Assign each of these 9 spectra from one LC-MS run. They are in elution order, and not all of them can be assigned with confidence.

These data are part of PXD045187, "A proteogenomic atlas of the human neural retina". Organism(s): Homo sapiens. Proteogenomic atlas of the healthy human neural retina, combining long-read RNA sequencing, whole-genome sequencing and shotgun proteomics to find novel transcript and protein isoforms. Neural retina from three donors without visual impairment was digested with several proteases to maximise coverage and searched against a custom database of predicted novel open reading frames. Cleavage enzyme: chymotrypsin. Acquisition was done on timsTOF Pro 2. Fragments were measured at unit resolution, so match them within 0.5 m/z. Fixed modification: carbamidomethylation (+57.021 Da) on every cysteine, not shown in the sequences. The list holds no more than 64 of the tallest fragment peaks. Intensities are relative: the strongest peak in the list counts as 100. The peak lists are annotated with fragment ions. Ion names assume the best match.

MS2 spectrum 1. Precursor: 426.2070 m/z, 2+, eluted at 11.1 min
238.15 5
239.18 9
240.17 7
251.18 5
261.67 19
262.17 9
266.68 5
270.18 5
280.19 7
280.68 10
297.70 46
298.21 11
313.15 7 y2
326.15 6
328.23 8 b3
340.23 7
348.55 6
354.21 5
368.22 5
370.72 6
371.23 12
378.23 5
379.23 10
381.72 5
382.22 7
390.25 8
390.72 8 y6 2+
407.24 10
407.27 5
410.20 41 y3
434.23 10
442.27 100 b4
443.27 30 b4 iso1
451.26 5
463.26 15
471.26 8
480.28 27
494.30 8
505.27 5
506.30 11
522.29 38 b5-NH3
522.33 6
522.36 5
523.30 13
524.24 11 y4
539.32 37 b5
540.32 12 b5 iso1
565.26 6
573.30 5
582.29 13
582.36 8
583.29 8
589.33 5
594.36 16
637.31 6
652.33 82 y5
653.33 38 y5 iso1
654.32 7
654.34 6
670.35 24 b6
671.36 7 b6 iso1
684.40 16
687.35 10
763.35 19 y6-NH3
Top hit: AQKNPMY, very strong
PTMs: none; Mass error: -1.5 ppm; Matched intensity: 50%; Bonds covered: 6 of 6; From protein: Splicing factor, proline- and glutamine-rich (SFPQ, P23246); Taxon: Homo sapiens

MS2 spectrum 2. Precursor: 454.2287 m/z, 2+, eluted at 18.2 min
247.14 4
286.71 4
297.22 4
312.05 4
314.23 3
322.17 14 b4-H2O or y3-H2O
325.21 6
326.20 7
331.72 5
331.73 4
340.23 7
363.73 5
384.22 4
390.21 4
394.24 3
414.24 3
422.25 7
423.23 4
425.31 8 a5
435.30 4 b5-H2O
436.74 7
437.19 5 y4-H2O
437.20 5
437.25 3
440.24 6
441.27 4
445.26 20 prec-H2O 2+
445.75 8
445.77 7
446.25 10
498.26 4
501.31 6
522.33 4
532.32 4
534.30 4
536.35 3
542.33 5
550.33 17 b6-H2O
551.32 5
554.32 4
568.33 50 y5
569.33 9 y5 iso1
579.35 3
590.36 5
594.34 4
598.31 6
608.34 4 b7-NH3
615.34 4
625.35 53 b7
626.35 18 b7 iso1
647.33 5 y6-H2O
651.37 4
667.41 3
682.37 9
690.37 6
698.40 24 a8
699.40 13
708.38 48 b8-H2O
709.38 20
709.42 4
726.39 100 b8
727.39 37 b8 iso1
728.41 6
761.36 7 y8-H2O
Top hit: KGGPLDGTY, strong
PTMs: none; Mass error: -2.0 ppm; Matched intensity: 63%; Bonds covered: 3 of 8; From protein: Carbonic anhydrase 2 (CA2, P00918); Taxon: Homo sapiens

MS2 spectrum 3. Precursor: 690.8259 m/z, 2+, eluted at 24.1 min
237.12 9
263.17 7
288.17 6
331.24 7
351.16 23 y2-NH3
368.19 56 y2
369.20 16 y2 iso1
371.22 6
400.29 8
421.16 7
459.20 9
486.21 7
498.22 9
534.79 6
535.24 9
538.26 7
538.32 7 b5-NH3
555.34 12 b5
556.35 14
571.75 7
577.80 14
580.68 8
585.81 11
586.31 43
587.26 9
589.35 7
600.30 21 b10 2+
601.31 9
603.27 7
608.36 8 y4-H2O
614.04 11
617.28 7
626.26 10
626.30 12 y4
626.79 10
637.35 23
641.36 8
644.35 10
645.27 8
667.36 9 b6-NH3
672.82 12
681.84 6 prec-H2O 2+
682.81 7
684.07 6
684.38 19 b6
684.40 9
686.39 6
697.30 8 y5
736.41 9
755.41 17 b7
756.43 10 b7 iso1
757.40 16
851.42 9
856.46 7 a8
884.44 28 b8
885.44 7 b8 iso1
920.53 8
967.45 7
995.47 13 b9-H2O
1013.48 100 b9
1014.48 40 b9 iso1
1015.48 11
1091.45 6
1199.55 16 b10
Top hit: AKNLQEAEEWY, very strong
PTMs: none; Mass error: +1.1 ppm; Matched intensity: 51%; Bonds covered: 6 of 10

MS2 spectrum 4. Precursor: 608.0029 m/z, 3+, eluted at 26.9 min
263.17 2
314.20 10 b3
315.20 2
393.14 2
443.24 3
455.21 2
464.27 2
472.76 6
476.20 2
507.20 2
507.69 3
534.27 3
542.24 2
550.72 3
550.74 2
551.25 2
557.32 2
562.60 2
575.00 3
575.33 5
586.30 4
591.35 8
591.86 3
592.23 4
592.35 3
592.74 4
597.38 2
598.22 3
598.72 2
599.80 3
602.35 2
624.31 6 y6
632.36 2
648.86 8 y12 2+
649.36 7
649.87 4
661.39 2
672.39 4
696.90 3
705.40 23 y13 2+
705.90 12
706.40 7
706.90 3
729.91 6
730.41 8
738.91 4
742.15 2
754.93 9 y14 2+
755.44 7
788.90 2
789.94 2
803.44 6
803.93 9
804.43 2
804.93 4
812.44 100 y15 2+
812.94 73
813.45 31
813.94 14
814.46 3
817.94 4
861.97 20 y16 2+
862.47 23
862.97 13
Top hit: VVDVLDSIKTKGKSADF, strong
PTMs: none; Mass error: -0.8 ppm; Matched intensity: 34%; Bonds covered: 6 of 16; From protein: Carbonic anhydrase 2 (CA2, P00918); Taxon: Homo sapiens

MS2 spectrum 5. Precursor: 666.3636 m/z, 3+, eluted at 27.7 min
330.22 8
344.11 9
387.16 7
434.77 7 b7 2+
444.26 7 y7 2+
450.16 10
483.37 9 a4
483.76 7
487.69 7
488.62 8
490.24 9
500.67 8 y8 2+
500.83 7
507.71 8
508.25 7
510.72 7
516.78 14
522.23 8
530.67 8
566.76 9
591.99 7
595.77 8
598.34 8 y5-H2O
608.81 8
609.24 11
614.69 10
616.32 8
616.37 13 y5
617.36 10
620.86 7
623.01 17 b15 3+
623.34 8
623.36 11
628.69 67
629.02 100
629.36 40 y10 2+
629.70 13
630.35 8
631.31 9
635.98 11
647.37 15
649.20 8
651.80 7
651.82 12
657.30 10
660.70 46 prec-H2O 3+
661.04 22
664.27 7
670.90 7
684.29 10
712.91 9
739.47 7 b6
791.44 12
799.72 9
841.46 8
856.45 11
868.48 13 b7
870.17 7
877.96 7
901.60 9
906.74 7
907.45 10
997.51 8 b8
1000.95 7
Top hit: RIQLVEEELDRAQERL, strong
PTMs: none; Mass error: -0.6 ppm; Matched intensity: 23%; Bonds covered: 6 of 15

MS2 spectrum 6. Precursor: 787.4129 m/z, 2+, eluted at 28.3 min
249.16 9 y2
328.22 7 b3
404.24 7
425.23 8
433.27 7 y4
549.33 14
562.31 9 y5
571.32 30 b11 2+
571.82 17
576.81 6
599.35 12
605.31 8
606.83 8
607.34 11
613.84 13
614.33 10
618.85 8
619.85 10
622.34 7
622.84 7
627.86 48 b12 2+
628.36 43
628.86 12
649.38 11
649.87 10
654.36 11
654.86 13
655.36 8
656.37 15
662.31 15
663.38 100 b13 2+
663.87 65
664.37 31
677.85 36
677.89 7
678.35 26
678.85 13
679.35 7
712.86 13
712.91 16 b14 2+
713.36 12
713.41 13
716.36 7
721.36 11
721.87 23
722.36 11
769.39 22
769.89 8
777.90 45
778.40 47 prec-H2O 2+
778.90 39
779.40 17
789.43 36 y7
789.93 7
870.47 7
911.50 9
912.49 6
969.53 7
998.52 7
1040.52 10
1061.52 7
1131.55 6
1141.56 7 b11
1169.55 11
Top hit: EVVQSGGKNIELAVM, weak

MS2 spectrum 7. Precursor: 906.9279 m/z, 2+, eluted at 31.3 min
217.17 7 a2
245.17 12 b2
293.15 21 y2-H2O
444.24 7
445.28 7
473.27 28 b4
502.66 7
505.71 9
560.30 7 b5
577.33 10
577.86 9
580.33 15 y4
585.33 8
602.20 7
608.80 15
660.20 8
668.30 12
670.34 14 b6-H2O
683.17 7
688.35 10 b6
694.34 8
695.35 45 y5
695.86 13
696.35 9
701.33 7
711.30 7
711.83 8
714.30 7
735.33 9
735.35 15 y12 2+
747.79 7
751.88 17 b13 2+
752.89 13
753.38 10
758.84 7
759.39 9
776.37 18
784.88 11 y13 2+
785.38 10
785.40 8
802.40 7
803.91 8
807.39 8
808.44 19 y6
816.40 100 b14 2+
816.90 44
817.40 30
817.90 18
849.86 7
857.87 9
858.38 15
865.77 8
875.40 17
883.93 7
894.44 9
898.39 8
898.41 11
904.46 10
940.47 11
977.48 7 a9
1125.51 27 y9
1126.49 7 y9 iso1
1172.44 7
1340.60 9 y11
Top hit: MLVESQGEMIDRIEY, very strong
PTMs: none; Mass error: -1.2 ppm; Matched intensity: 43%; Bonds covered: 10 of 14

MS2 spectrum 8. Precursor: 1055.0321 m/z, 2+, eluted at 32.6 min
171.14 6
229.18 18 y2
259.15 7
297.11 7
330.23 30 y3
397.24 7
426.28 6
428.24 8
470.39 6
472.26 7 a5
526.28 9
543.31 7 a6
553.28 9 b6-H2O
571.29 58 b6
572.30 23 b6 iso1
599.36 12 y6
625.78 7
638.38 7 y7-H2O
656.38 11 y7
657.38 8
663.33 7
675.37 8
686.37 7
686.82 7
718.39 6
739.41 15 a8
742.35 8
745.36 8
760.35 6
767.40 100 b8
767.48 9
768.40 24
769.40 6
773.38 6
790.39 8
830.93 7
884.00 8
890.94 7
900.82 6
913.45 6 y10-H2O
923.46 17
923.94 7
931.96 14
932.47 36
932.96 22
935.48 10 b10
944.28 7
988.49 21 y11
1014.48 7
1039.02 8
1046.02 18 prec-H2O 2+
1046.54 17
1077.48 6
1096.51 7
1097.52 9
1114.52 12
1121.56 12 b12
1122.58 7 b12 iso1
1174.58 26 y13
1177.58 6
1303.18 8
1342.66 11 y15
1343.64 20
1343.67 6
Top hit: AELGEAPVPASVGSTSGPATTPL, strong
PTMs: none; Mass error: -6.7 ppm; Matched intensity: 50%; Bonds covered: 8 of 22; From protein: Splicing factor 1 (SF1, Q15637); Taxon: Homo sapiens

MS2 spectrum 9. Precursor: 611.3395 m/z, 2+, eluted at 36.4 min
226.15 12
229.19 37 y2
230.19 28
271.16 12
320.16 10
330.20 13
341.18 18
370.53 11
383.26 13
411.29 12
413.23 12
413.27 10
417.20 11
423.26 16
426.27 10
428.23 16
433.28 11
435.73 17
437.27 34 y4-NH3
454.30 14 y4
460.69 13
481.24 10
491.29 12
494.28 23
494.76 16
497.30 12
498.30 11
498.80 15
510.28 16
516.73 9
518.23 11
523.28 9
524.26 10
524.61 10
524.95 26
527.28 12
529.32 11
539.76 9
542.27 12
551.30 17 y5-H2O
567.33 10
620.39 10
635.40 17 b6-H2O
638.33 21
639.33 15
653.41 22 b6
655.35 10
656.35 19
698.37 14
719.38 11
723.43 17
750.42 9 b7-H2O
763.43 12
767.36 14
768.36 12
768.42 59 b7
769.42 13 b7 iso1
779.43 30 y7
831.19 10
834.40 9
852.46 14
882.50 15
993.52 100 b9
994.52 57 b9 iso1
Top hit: LLESPIDPQPL, strong
PTMs: none; Mass error: -0.7 ppm; Matched intensity: 37%; Bonds covered: 4 of 10; From protein: Adipocyte plasma membrane-associated protein (APMAP, Q9HDC9); Taxon: Homo sapiens